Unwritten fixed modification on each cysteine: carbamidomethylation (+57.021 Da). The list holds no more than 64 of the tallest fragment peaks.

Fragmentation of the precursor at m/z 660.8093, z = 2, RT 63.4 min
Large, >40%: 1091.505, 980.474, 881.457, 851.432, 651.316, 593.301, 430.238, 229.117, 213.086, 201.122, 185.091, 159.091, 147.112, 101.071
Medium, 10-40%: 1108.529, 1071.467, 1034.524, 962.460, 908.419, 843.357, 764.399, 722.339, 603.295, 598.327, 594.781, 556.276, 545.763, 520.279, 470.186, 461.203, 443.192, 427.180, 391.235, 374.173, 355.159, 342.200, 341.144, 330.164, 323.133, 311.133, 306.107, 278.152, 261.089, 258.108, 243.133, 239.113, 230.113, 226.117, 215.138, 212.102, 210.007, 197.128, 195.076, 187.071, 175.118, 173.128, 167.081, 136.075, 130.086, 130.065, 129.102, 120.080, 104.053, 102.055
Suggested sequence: DPQESIMELMK
Certainty: high
Modifications: none; Molecular formula: C55H93N13O20S2; Monoisotopic mass: 1319.6101 Da
Peak identities: 101.071 (imm. Q) | 102.055 (imm. E) | 104.053 (imm. M) | 129.102 (y1-H2O) | 130.086 (y1-NH3) | 147.112 (y1) | 173.128 (internal SI-CO) | 185.091 (a2) | 195.076 (b2-H2O) | 201.122 (internal SI) | 213.086 (b2) | 215.138 (internal EL-CO) | 226.117 (internal PQ) | 230.113 (internal QE-CO) | 243.133 (internal EL) | 258.108 (internal QE) | 261.089 (internal ME) | 278.152 (y2) | 323.133 (b3-H2O) | 330.164 (internal ESI) | 341.144 (b3) | 355.159 (internal PQE) | 374.173 (internal IME) | 391.235 (y3) | 461.203 (internal ESIM) | 470.186 (b4) | 520.279 (y4) | 545.763 (y9-H2O++) | 594.781 (y10-NH3++) | 603.295 (y10++) | 651.316 (y5) | 764.399 (y6) | 851.432 (y7) | 962.460 (y8-H2O) | 980.474 (y8) | 1091.505 (y9-NH3) | 1108.529 (y9)
Probable second peptide in the scan: THGFDGLDLDWEYPGTR [z=3] - 175.118 (y1) | 239.113 (b2) | 430.238 (y4) | 593.301 (y5) | 722.339 (y6) | 843.357 (b8) | 908.419 (y7) | 1071.467 (b10)

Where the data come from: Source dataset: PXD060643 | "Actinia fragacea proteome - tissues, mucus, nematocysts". The sample under study is from Actinia fragacea. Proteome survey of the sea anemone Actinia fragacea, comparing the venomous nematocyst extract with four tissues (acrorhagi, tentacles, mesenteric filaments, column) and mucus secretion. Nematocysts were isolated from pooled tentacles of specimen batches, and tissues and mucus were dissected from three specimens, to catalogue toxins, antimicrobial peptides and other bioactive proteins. Sample conditions: extract: SDT buffer protein extract, trypsin digest. For digestion, trypsin was used. Instrument = Q Exactive HF; fragmentation = HCD.